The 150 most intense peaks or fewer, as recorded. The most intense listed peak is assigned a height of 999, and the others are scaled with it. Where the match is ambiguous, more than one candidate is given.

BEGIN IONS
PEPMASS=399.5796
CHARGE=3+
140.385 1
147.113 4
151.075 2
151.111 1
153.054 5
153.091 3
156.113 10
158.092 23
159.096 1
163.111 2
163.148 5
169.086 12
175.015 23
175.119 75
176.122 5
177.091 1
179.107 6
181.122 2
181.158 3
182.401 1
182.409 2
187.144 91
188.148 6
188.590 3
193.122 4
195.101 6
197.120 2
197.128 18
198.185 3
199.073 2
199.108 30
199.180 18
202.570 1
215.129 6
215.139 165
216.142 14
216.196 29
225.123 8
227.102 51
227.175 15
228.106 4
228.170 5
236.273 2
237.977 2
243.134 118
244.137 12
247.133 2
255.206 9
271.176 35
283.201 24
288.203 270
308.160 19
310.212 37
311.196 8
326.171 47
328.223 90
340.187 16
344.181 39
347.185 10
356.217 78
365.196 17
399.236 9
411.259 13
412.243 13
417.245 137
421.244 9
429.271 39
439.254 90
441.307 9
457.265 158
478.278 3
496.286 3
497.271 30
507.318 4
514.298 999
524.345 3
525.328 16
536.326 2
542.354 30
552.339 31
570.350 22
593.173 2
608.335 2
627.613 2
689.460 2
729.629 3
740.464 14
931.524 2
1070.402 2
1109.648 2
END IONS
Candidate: TLLELIPELR
Confidence: 99%
Elemental formula: C55H97N13O16; Theoretical neutral mass: 1195.7176 Da; Precursor error: -0.5 ppm; Share of listed intensity explained: 87%; Bonds covered: 8 of 9; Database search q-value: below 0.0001; Protein match: Leucine-rich PPR motif-containing protein, mitochondrial (Lrpprc, Q6PB66); Residues: 1304-1313; Precursor neutral mass: 1195.717 Da
Peaks accounted for: y1 175.119, y2 288.203, y3 417.245, y4 514.298, y6 740.464, b2 215.139, b3 328.223, b4 457.265, b5 570.350, y1-NH3 158.092, y2-NH3 271.176, y3-H2O 399.236, y4-H2O 496.286, y4-NH3 497.271, b2-H2O 197.128, b3-H2O 310.212, b4-H2O 439.254, b5-H2O 552.339, a2 187.144, a4 429.271, a5 542.354, int(PE-CO) 199.108, int(LL-CO) 199.180, int(LE-H2O) 225.123, int(PE) 227.102, int(LL) 227.175, int(LE) 243.134, int(IPE) 340.187, int(LLE) 356.217, y1-NH3 isotope 159.096, y1 isotope 176.122, a2 isotope 188.148, b2 isotope 216.142, int(PE) isotope 228.106, int(LE) isotope 244.137

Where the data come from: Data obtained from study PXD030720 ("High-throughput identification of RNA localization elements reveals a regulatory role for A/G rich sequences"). Organism(s): Mus musculus. The proteins were cleaved with trypsin. The instrument was Q Exactive HF. Multiply charged fragments may be listed at their singly charged m/z, since the data were charge-deconvoluted.